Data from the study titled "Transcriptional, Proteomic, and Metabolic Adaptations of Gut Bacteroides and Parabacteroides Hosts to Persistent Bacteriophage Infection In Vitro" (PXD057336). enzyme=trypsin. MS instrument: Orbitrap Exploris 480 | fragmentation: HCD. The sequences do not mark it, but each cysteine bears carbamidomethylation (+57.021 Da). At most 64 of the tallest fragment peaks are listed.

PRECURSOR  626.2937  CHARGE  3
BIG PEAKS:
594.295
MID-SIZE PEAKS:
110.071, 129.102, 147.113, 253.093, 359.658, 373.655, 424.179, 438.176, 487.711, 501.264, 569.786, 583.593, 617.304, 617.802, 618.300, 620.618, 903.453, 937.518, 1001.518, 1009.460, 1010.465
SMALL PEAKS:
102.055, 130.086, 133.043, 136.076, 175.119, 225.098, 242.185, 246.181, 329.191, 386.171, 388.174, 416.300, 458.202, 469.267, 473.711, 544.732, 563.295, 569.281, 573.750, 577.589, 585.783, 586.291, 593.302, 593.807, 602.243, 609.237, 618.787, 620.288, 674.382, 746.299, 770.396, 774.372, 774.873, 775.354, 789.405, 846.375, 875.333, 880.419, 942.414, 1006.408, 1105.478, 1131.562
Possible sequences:
1. REYCHEVNDEELRK (99%)
Modified residues: only the fixed ones
Formula: C77H121N25O28S
Calculated mass: 1875.8534 Da
Matched intensity: 37%
Bonds covered: 7 of 13
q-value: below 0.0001
Protein: Polyribonucleotide nucleotidyltransferase (pnp, A0A6N2RIY3)
Species: Bacteroides intestinalis
Measured neutral mass: 1875.859 Da
Stretches of unproven order: R1-H5, L12-R13
Marked peaks: 102.055 is E immonium | 110.071 is H immonium | 129.102 is y_1-H2O | 130.086 is y_1-NH3 | 133.043 is C(cam) immonium | 136.076 is Y immonium | 147.113 is y_1 | 373.655 is b_5^2 | 416.300 is y_3 | 438.176 is b_6^2 | 487.711 is b_7^2 | 544.732 is b_8^2 | 602.243 is b_9^2 | 620.288 is parent-H2O^3 | 620.618 is parent-NH3^3 | 674.382 is y_5 | 746.299 is b_5 | 789.405 is y_6 | 903.453 is y_7 | 1131.562 is y_9